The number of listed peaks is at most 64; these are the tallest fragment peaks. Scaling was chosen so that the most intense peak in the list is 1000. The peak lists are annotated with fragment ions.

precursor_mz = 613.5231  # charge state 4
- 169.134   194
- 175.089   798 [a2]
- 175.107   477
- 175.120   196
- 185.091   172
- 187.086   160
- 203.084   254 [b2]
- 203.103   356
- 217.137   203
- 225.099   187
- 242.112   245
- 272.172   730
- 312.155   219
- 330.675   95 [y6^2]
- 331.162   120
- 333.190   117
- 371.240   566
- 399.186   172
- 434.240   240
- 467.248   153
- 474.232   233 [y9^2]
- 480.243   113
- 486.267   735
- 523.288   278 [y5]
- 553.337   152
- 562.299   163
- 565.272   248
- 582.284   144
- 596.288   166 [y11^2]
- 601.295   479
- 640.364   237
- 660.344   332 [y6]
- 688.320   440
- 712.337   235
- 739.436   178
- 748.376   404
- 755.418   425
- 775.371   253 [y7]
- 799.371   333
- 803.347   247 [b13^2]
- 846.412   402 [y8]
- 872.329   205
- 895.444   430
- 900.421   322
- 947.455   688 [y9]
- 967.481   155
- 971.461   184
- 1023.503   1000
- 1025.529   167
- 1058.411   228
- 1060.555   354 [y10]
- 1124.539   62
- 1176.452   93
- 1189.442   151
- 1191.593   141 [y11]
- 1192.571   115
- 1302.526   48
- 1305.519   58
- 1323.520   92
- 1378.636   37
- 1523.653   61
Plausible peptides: {"AMTWSHNDMWMLTADHGGYVK": "90%"}
Modifications: none; Chemical formula: C108H155N29O31S3; Protein match: pre-mRNA 3' end processing protein WDR33 (Wdr33, Q8K4P0); Protein's organism: Mus musculus; Stretches of unproven order: A1-M2, T3-W10, G17-K21
Probably mixed in: TTGAFWQTWK [z=2] - b2 203.10, b4 331.16, y2 333.19, y3 434.24, y4 562.30, y5 748.38, y6 895.44, y8 1023.50

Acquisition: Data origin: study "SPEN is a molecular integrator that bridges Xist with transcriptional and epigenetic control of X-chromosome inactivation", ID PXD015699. Material from Mus musculus was analysed. The sample: material: nuclear extract; extract: GFP-trap immunoprecipitate. Digestion was done with trypsin. Fragmentation by HCD; spectra measured on Q Exactive HF-X.